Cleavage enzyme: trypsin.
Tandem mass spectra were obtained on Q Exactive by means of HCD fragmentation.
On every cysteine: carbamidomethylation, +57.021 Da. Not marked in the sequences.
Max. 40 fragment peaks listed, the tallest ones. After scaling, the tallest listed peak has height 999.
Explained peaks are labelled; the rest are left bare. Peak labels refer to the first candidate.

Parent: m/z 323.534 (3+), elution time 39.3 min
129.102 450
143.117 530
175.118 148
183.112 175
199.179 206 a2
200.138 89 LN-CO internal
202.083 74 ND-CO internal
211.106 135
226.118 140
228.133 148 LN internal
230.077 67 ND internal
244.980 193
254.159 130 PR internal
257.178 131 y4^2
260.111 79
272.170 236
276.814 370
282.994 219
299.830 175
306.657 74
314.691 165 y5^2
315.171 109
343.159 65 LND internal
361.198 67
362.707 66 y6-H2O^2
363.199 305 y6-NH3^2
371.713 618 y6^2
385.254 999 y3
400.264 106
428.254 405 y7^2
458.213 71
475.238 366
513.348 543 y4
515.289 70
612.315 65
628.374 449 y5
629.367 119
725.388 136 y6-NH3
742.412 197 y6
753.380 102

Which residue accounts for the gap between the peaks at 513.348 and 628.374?
The gap is 115.026, which matches aspartate (D), residue mass 115.027.

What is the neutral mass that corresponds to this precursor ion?
967.580 Da [(m/z − 1.00728) × 3].

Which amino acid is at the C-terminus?
L/I = leucine or isoleucine.

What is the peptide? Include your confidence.
LLNDKPRL
Assignment confidence: near certain
Competing matches: nothing close

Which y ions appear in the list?
y3, y4, y5, y6 and y7.